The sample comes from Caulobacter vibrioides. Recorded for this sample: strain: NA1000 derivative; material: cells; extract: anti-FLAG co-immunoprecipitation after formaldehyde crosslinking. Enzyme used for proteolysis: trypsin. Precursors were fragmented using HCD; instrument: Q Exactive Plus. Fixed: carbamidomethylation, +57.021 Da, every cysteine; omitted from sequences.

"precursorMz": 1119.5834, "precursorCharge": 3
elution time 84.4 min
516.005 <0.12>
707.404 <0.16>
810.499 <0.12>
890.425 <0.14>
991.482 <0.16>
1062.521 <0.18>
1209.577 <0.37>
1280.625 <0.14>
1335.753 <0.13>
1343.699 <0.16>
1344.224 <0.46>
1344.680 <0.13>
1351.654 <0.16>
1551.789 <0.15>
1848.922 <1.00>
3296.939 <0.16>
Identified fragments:
- 890.425: y8
- 991.482: y9
- 1062.521: y10
- 1209.577: y11
- 1280.625: y12
- 1351.654: y13
- 1551.789: y15
- 1848.922: y18
- 1343.699: y27^2
Sequence: ALVNDSAPVTVLTGGLPAETVAAFATGMGIGHYR (prob. 0.90)
Theoretical neutral mass: 3355.7235 Da; Explained intensity: 66%; Species: Caulobacter vibrioides